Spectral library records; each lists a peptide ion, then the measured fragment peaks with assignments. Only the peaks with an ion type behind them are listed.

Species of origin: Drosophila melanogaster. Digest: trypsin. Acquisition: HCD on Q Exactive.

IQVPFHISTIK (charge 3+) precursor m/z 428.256
101.071 93 imm Q
110.072 989 imm H
120.081 508 imm F
129.102 651 y1-H2O
130.086 614 y1-NH3
147.113 831 y1
169.133 140 internal-VP-CO
197.128 148 internal-VP
200.139 999 internal-QV-CO
217.133 517 internal-PF-CO
223.155 155 internal-HI-CO
225.123 274 b2-NH3
228.134 178 internal-QV
242.150 693 b2
245.128 193 internal-PF
251.150 242 internal-HI
260.196 233 y2
285.134 138 internal-FH
349.713 419 y6^2
382.187 557 internal-PFH
398.215 88 internal-FHI
423.248 169 y7^2
439.232 84 internal-HIST
448.276 523 y4
471.774 726 y8^2
495.271 253 internal-PFHI
521.309 96 y9^2
561.360 432 y5
576.825 97 y10-NH3^2
582.305 103 internal-PFHIS
683.352 128 internal-PFHIST
698.419 593 y6
845.486 366 y7
942.540 524 y8
Reliability: 0.99

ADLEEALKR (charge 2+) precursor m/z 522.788
102.055 164 imm E
159.076 222 a2
175.119 753 y1
187.071 292 b2
201.123 319 internal-DL-CO
215.139 379 internal-LE-CO
229.118 134 internal-DL
243.134 293 internal-LE
286.186 70 y2-NH3
299.687 76 y5-H2O^2
300.155 177 b3
303.213 192 y2
364.208 199 y6-H2O^2
373.215 104 y6^2
416.298 207 y3
429.756 283 y7^2
487.268 166 y8^2
487.335 559 y4
598.369 80 y5-H2O
616.378 975 y5
727.409 172 y6-H2O
745.420 999 y6
858.505 320 y7
973.531 91 y8
Reliability: 0.99

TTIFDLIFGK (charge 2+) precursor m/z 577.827
120.081 999 imm F
129.102 377 y1-H2O
130.086 629 y1-NH3
147.113 313 y1
175.107 358 a2
185.092 246 b2-H2O
187.145 164 internal-TI-CO
203.102 368 b2
204.134 252 y2
215.139 71 internal-TI
233.164 57 internal-IF-CO
261.161 63 internal-IF
298.175 111 b3-H2O
351.202 638 y3
376.186 439 internal-IFD
464.288 80 y4
489.272 224 internal-IFDL
692.397 111 y6
839.470 367 y7
952.549 109 y8
Reliability: 0.99

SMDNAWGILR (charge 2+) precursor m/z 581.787
104.053 272 imm M
158.092 163 y1-NH3
159.092 215 imm W
175.119 788 y1
191.085 999 a2
219.080 291 b2
271.177 133 y2-NH3
288.202 262 y2
301.114 135 internal-DNA
334.106 152 b3
458.308 717 y4
519.186 126 b5
644.388 866 y5
715.424 527 y6
812.442 127 y7-NH3
829.471 474 y7
944.494 840 y8
Reliability: 0.99